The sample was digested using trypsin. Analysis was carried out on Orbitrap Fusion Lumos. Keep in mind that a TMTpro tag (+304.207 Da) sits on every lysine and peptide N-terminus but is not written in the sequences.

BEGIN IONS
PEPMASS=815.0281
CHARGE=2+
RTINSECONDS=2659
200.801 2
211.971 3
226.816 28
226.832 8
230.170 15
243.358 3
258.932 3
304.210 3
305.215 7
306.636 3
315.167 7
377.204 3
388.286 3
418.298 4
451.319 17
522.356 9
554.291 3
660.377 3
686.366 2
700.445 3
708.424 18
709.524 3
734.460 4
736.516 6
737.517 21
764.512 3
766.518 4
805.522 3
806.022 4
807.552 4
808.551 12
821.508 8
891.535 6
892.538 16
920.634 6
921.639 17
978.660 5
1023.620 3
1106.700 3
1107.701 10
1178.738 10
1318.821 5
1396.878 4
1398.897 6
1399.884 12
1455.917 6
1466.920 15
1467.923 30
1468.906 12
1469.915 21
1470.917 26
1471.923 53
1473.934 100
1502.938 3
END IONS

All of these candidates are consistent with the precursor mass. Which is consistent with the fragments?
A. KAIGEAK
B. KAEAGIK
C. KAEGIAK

Answer: A
Matched b and y fragment ions: 11 for A, 6 for B and 8 for C.

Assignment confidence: almost certain, 99%
Peaks accounted for:
- 451.32: y1
- 522.36: y2
- 708.42: y4
- 821.51: y5
- 892.54: y6
- 737.52: b1
- 808.55: b2
- 921.64: b3
- 978.66: b4
- 1107.70: b5
- 1178.74: b6
- 709.52: a1
- 806.02: parent-H2O++
- 305.22: whole tag